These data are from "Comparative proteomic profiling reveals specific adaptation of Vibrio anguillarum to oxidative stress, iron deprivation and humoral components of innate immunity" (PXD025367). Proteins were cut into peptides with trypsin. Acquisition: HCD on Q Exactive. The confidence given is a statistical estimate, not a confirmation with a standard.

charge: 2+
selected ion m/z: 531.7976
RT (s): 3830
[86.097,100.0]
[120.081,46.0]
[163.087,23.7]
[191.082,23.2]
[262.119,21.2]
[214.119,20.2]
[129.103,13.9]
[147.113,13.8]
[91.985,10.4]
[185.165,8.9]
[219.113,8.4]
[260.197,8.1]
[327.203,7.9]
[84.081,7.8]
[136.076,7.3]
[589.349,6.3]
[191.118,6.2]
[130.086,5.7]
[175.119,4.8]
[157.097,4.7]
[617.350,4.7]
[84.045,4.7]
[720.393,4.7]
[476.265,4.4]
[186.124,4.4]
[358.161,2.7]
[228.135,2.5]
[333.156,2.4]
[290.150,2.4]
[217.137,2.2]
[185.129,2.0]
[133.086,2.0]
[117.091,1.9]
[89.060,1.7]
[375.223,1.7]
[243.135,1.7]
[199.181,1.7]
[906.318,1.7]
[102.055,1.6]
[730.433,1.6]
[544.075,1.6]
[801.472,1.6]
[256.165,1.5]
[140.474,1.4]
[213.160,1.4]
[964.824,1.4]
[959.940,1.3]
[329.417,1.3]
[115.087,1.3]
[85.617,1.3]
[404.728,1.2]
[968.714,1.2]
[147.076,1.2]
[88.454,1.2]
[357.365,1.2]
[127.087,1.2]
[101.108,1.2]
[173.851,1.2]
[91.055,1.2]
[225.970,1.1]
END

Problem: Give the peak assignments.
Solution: y1 +K at 147.113 | y2 +I at 260.197 | y3 +D at 375.223 | y5 +IE at 617.350 | y6 +I at 730.433 | y7 +A at 801.472 | b1 +(+43.01)-F at 191.082 | b2 +A at 262.119 | b3 +A at 333.156 | y1-H2O at 129.103 | y1-NH3 at 130.086 | a1 at 163.087 | internal AI at 185.129 | internal IE at 243.135 | internal AAI at 256.165 | internal IED at 358.161 | Imm-E-H2O at 84.045 | Imm-K-NH3 at 84.081 | Imm-L/I at 86.097 | Imm-K at 101.108 | Imm-E at 102.055 | Imm-F at 120.081

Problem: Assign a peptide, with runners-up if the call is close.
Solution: (+43.01)-FAAIIEDIK (fairly confident, 85%); else something else (doubtful, 15%)